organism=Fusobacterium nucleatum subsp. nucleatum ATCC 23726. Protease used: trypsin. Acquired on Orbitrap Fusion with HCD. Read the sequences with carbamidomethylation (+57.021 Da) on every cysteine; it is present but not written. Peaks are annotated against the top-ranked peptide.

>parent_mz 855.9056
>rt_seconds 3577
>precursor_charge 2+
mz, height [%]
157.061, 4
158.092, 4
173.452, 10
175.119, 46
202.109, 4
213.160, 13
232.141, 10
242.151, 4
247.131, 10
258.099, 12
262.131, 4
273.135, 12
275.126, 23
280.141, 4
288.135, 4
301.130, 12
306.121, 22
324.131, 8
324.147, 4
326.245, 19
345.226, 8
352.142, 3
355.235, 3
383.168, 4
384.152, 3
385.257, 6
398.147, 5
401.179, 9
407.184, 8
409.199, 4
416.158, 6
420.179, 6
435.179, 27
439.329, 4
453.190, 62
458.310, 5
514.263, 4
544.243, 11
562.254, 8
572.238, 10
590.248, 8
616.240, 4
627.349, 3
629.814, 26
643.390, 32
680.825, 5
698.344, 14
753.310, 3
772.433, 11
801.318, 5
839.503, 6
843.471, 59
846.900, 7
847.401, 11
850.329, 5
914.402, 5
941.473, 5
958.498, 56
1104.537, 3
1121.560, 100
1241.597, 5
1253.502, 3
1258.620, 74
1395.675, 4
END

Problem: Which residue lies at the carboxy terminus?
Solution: R, arginine.

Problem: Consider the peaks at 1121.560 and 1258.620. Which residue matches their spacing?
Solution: A residue mass of 137.059, that of histidine (H), matches the observed gap of 137.060.

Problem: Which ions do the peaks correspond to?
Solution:
175.119 → y1
232.141 → y2
345.226 → y3
458.310 → y4
643.390 → y6
772.433 → y7
843.471 → y8
958.498 → y9
1121.560 → y10
1258.620 → y11
629.814 → y11++
1395.675 → y12
698.344 → y12++
453.190 → b3
590.248 → b4
753.310 → b5
1253.502 → b10
158.092 → y1-NH3
941.473 → y9-NH3
1104.537 → y10-NH3
1241.597 → y11-NH3
435.179 → b3-H2O
572.238 → b4-H2O
850.329 → b6-H2O
288.135 → a2
562.254 → a4
846.900 → precursor-H2O++
242.151 → internal QI
247.131 → internal HH-CO
273.135 → internal HY-CO
275.126 → internal HH
301.130 → internal HY
324.147 → internal WH
355.235 → internal QIL
416.158 → internal HYD
847.401 → precursor-H2O++ iso1

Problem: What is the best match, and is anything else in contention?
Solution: EWHHYDAEGQILGR
Estimated probability: 0.99
Alternatives: -

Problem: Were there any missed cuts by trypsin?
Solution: No missed cleavages.

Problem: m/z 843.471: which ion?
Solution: The peak at m/z 843.471 comes from y8, that is, the last 8 residues (AEGQILGR), charge 1+.